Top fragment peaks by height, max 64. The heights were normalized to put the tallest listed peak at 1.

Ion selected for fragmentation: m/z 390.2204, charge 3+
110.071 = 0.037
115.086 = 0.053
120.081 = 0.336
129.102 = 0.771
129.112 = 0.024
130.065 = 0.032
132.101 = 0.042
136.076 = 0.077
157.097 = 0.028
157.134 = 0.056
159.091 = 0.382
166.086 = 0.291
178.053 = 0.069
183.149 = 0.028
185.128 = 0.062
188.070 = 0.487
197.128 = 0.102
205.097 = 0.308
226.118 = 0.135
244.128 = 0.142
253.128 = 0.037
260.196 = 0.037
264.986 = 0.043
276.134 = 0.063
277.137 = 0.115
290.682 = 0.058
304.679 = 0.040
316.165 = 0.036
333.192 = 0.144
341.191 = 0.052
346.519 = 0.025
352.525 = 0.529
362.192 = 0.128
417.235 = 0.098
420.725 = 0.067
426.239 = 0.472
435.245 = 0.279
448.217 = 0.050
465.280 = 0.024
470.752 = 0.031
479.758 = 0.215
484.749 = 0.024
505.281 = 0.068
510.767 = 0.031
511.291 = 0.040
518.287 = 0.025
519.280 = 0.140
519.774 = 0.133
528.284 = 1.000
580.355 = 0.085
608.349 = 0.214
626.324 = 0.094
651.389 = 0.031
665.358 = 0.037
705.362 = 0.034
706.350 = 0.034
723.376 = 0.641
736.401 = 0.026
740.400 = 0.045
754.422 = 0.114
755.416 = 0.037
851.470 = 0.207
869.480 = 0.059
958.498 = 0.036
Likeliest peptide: IPSRGPLDKW (confidence 99%)
Modified residues: none
Formula: C54H85N15O14
Calculated monoisotopic mass: 1167.6400 Da
Precursor mass error: -0.6 ppm
Matched intensity: 37%
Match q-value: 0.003
From protein: Large ribosomal subunit protein uL16 (RPL10, P27635)
Organism: Homo sapiens
Neutral mass: 1167.639 Da
Order not shown by the fragments: S3-P6
Fragment assignments: 205.097 = y1 | 333.192 = y2 | 448.217 = y3 | 479.758 = y8++ | 528.284 = y9++ | 352.525 = y9+++ | 608.349 = b6 | 304.679 = b6++ | 316.165 = y2-NH3 | 470.752 = y8-H2O++ | 519.280 = y9-H2O++ | 519.774 = y9-NH3++ | 183.149 = a2 | 580.355 = a6 | 341.191 = internal-PSR | 129.112 = Imm-R | 159.091 = Imm-W

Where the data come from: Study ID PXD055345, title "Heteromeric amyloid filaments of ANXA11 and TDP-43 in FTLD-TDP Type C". organism=Homo sapiens. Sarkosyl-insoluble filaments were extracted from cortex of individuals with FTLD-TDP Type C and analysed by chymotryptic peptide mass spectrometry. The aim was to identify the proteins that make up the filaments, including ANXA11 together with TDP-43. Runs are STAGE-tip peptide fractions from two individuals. Sample details: material: prefrontal cortex, sarkosyl-insoluble filament extract; clinical group: FTLD-TDP type C; extract: sarkosyl-insoluble, chymotrypsin digest; fraction: 1. The digesting enzyme was chymotrypsin. MS2 spectra: HCD, acquired on Q Exactive Plus.